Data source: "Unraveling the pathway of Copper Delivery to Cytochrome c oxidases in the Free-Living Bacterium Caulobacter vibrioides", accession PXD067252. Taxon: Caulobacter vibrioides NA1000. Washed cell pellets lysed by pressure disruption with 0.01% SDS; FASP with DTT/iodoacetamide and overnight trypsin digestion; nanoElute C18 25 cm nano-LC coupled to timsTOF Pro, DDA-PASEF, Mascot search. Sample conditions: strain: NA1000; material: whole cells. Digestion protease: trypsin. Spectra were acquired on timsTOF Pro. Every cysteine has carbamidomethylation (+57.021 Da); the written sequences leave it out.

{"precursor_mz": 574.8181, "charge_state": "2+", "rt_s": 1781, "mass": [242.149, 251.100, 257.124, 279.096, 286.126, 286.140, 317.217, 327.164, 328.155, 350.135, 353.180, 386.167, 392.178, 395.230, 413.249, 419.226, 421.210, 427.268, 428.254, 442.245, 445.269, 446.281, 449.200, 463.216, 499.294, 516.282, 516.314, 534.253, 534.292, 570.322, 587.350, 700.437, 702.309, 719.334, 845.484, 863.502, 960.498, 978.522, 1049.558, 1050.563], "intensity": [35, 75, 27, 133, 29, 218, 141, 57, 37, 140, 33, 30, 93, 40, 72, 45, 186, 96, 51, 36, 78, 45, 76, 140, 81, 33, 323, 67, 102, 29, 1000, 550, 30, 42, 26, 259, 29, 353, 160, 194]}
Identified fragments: y(3) +GLK (317.217), y(4) +Q (445.269), y(5) +A (516.314), y(6) +A (587.350), y(7) +I (700.437), y(8) +Y (863.502), y(9) +D (978.522), y(10) +A (1049.558), b(3) +VAD (286.140), b(4) +Y (449.200), y(4)-18 (427.268), y(4)-17 (428.254), y(5)-17 (499.294), y(6)-17 (570.322), y(9)-18 (960.498), y(10)-18^2+ (516.282), a(4) (421.210), internal-DY-28 (251.100), internal-AQG (257.124), internal-DY (279.096), internal-ADY (350.135), internal-DYI (392.178), internal-YIAA (419.226), internal-ADYI (463.216), y(10) M+1 (1050.563)
Best match: VADYIAAQGLK
Match confidence: 0.99
Elemental formula: C52H85N13O16
Monoisotopic mass: 1147.6237 Da
Precursor mass error: -1.8 ppm
Intensity explained: 87%
Cleavages seen: 8 of 10
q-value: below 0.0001